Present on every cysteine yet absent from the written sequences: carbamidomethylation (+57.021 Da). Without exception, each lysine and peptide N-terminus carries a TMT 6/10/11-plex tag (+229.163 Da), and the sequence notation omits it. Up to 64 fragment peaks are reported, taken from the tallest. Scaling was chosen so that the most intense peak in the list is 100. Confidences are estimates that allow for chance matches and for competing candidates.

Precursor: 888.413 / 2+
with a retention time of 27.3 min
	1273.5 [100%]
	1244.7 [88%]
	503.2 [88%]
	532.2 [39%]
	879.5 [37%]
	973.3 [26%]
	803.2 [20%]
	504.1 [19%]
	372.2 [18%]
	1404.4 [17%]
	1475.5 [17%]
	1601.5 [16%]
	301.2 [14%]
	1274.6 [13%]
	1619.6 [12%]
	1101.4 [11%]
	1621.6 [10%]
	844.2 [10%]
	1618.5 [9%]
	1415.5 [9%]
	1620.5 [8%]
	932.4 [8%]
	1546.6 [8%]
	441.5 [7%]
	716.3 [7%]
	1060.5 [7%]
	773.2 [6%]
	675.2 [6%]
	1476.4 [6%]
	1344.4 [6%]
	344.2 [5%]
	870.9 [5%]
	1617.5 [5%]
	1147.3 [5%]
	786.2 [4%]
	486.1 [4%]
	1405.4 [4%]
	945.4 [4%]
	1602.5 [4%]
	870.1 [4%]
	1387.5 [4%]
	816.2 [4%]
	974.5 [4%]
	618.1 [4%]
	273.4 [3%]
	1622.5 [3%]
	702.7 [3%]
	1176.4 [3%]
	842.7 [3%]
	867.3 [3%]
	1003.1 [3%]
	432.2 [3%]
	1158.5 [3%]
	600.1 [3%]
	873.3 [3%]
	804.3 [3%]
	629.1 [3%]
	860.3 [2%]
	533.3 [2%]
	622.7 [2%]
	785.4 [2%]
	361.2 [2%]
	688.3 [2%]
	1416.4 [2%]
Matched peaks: b11 = 1273.5, y13 = 1244.7, y5 = 503.2, b3 = 532.2, precursor-H2O++ = 879.5, b8 = 973.3, y8 = 803.2, b2 = 372.2, y14 = 1404.4, y15 = 1475.5, b15 = 1601.5, b1 = 301.2, b11 iso1 = 1274.6, b9 = 1101.4, b7 = 844.2, b13 = 1415.5, y9 = 932.4, b5 = 716.3, y11 = 1060.5, b6 = 773.2, y7 = 675.2, y15 iso1 = 1476.4, b12 = 1344.4, y12 = 1147.3, y8-NH3 = 786.2, y5-NH3 = 486.1, y14 iso1 = 1405.4, a8 = 945.4, b15 iso1 = 1602.5, a7 = 816.2, b8 iso1 = 974.5, y6 = 618.1, y14++ = 702.7, y4 = 432.2, b10 = 1158.5, y6-H2O = 600.1, y8 iso1 = 804.3, b4 = 629.1, b3 iso1 = 533.3, y13++ = 622.7, y8-H2O = 785.4, y3 = 361.2, a5 = 688.3, b13 iso1 = 1416.4
Rank 1: AACPSGAEQGDAAGER
Confidence: 0.99
Monoisotopic mass: 1774.8107 Da
Matched intensity: 84%
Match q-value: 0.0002
Precursor neutral mass: 1774.811 Da
Peptide ends: one end was not made by the enzyme
Order not shown by the fragments: G14-E15

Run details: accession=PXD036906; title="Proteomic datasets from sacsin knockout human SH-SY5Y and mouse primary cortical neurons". The sample originates from Mus musculus. enzyme=trypsin. Method used for fragmentation: CID. Expect fragment mass errors of up to 0.5 m/z.